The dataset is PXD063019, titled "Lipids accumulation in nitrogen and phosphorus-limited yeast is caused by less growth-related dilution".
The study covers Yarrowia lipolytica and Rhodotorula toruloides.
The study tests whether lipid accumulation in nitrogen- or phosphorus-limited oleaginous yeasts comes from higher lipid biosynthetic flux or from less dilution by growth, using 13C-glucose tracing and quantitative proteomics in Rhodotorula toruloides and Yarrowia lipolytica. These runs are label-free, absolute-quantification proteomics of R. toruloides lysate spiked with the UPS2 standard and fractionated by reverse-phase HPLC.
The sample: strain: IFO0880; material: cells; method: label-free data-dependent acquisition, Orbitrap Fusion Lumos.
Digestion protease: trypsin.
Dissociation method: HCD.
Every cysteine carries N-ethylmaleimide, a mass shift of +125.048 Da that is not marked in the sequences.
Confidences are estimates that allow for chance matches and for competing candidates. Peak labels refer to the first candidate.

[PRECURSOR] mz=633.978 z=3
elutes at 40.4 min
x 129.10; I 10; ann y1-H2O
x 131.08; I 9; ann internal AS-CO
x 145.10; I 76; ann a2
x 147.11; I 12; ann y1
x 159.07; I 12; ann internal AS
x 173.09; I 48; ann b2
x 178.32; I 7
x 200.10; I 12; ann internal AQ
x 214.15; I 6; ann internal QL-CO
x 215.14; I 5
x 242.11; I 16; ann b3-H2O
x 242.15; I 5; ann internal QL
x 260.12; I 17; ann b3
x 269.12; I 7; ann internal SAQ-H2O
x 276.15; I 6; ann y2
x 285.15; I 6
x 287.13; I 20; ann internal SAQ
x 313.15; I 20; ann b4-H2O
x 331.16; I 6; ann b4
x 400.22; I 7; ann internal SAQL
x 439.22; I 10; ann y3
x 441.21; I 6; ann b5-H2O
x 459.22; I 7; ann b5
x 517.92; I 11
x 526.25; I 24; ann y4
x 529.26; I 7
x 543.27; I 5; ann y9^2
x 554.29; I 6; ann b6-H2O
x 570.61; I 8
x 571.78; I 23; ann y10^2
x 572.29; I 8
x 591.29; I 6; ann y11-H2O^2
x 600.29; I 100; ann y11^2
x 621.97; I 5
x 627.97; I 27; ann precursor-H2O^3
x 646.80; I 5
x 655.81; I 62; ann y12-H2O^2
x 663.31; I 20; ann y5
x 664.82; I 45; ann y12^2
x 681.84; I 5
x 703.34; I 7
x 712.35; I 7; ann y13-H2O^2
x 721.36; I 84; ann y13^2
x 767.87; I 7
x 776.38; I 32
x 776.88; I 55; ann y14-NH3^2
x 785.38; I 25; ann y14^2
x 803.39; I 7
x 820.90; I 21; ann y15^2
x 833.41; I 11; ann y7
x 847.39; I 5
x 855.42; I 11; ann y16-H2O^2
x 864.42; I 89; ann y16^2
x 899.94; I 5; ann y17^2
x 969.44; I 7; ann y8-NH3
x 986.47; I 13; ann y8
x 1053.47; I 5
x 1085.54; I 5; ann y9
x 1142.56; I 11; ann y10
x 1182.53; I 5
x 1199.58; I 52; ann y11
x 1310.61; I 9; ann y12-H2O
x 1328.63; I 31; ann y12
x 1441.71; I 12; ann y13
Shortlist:
  TASAQLEGGVH[Oxidation]GLHSYEK (fairly confident, 90%)
PTMs: oxidation on H11 | Chemical formula: C81H126N24O29 | Theoretical neutral mass: 1898.9123 Da | Share of listed intensity explained: 89% | Measured neutral mass: 1898.912 Da